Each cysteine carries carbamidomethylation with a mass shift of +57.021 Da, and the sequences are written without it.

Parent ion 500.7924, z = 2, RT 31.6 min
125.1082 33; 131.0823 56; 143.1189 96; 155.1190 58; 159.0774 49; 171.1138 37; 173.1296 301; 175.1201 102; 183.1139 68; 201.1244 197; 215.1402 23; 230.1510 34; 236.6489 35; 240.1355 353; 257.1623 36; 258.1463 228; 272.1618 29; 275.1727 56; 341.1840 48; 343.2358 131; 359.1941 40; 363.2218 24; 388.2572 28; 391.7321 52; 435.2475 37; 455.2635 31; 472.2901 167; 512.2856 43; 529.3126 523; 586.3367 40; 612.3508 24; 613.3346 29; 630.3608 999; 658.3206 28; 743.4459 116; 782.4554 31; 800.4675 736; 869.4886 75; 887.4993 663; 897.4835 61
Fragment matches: 131.0823: internal TG-CO, 143.1189: internal GL-CO, 159.0774: internal TG, 171.1138: internal GL, 173.1296: a2+, 175.1201: y1+, 183.1139: b2-H2O+, 201.1244: b2+, 215.1402: internal LT, 230.1510: a3+, 240.1355: b3-H2O+, 257.1623: y2-NH3+, 258.1463: b3+, 272.1618: internal GLT, 359.1941: internal SGLT, 363.2218: y7-H2O++, 391.7321: y8-H2O++, 435.2475: y9-H2O++, 455.2635: y4-NH3+, 472.2901: y4+, 512.2856: y5-NH3+, 529.3126: y5+, 612.3508: y6-H2O+, 613.3346: y6-NH3+, 630.3608: y6+, 743.4459: y7+, 782.4554: y8-H2O+, 800.4675: y8+, 869.4886: y9-H2O+, 887.4993: y9+
Candidate: LSGLTGPTVR
Probability: 0.99
Other candidates: nothing close
Modifications: none | Molecular formula: C43H77N13O14 | Calculated mass: 999.5713 Da | Precursor error: -1.0 ppm

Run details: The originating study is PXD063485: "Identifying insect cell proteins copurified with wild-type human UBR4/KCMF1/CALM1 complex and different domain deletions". Source species: Trichoplusia ni. Sample details: strain: High Five cells; material: purified recombinant human UBR4/KCMF1/CALM1 complex with copurified insect proteins; extract: HisTrap affinity and size-exclusion purification. Enzymatic digestion was performed using trypsin. The measurements used Orbitrap Exploris 480 as the mass spectrometer and HCD for fragmentation.